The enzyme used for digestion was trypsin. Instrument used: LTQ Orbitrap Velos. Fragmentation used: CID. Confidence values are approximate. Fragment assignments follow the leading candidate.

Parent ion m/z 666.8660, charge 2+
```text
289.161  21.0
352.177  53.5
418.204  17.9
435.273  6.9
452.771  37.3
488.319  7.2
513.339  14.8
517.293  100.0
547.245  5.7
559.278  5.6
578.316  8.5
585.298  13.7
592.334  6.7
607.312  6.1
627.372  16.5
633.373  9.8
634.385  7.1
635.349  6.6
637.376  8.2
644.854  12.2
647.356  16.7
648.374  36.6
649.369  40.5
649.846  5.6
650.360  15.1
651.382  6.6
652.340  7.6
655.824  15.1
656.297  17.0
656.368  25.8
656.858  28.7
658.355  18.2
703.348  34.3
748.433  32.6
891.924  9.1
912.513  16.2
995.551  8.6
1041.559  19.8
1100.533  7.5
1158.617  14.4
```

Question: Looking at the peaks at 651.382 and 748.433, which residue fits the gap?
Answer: A difference of 97.051 is observed; it matches proline (P), residue mass 97.053.

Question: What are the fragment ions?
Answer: 651.382 is y5, 748.433 is y6 +P, 452.771 is y7²⁺ +R, 517.293 is y8²⁺ +Q[Deamidated], 585.298 is b5, 995.551 is b9, 1158.617 is b10 +Y, 633.373 is y5-H2O, 658.355 is precursor-NH3²⁺

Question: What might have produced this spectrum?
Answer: IGQ[Deamidated]Q[Deamidated]RPVTIYR
Estimated probability: 0.98

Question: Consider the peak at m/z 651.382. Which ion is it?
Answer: What appears at m/z 651.382 is y5, namely the last 5 residues (VTIYR), charge 1+.

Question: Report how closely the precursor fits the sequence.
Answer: That is an error of -1.7 ppm, since the calculated m/z is 666.8672.

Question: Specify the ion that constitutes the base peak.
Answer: The identity of the m/z 517.293 peak is y8²⁺: the last 8 residues (QRPVTIYR), charge 2+.